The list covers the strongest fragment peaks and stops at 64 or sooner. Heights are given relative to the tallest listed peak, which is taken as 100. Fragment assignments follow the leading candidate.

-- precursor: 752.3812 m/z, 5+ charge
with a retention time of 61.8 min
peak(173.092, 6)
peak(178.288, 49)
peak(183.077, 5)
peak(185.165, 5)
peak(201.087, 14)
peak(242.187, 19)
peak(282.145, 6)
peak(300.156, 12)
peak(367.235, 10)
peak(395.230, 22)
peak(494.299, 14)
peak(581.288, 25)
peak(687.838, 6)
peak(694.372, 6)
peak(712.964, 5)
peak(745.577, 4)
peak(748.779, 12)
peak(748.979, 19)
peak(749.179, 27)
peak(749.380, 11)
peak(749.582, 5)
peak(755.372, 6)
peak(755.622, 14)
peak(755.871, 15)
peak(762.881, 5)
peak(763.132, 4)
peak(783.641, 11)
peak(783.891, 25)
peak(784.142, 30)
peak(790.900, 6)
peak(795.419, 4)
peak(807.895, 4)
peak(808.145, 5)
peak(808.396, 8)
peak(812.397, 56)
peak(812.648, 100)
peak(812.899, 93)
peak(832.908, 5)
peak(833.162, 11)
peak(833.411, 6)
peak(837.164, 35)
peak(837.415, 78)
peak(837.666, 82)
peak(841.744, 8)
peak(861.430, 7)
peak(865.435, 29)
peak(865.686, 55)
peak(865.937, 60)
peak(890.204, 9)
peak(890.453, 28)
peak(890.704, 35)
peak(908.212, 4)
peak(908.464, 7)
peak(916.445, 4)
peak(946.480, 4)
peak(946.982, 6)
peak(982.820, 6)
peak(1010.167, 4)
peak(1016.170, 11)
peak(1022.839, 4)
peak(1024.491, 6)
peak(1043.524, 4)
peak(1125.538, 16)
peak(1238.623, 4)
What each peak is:
581.288	y5
694.372	y6
795.419	y7
1024.491	y9
1125.538	y10
1238.623	y11
861.430	y15^2+
946.480	y17^2+
1043.524	y19^2+
812.397	y22^3+
916.445	y25^3+
201.087	b2
300.156	b3
865.435	b16^2+
183.077	b2-H2O
282.145	b3-H2O
395.230	b4-H2O
494.299	b5-H2O
173.092	a2
748.779	precursor-H2O^5+
748.979	precursor-NH3^5+
749.179	precursor-NH3^5+ isotope
749.380	precursor-NH3^5+ 2nd isotope
749.582	precursor-NH3^5+ 3rd isotope
865.937	b16^2+ isotope
946.982	y17^2+ isotope
Top candidate: EAVLVDIRDPQSFAMGHAVQAFHLTNDTLGAFMR, good
Modified residues: none
Matched intensity: 32%
Bond coverage: 14 of 33
Protein: Thiosulfate sulfurtransferase GlpE (glpE, Q8X6Z5)
Position in protein: 20-53
Observed mass: 3756.870 Da
Residues the ladder does not order: E1-A2, L4-D9, P10-S12, F13-M15, A18-V19, Q20-H23, N26-D27, G30-R34

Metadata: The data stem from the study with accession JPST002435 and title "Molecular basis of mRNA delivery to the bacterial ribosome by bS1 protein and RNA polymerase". This sample is of Escherichia coli origin. The protease here was trypsin. Mass spectrometer Orbitrap Fusion Lumos, fragmentation HCD.